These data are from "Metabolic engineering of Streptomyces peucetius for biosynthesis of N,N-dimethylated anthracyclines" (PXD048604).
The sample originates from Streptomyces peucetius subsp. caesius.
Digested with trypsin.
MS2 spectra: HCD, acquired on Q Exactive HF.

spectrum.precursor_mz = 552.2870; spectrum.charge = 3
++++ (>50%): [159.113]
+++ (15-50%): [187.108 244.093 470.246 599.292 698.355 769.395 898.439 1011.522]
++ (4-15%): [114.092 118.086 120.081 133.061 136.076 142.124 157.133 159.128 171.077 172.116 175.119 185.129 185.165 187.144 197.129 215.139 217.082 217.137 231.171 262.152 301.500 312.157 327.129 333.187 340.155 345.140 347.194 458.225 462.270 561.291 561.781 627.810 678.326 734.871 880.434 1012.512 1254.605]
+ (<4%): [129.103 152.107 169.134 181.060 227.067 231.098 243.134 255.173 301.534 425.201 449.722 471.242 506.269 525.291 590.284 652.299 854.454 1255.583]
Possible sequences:
#1 SVLTDQLEAVEHASR (prob. 99%)
Modifications: none
Molecular formula: C69H115N21O26
Error: +4.2 ppm
Explained intensity: 74%
Backbone bonds with an ion: 12 of 14
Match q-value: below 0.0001
Precursor neutral mass: 1653.839 Da
Residues whose order the peaks leave open: S1-V2, D5-Q6
Matched peaks:
- 159.113: a2
- 769.395: y7
- 898.439: y8
- 187.108: b2
- 599.292: y5
- 470.246: y4
- 1011.522: y9
- 244.093: int DQ
- 698.355: y6
- 345.140: int TDQ
- 215.139: int LT
- 561.781: y10-NH3(2+)
- 175.119: y1
- 333.187: y3
- 187.144: int LT-CO
- 458.225: int LTDQ
- 734.871: y13(2+)
- 627.810: y11(2+)
- 197.129: int LT-H2O
- 217.082: int TD
- 561.291: y10-H2O(2+)
- 262.152: y2
- 1254.605: y11
- 678.326: y12(2+)
- 327.129: int TDQ-H2O
- 880.434: y8-H2O
- 243.134: int LE
- 506.269: y9(2+)
- 449.722: y8(2+)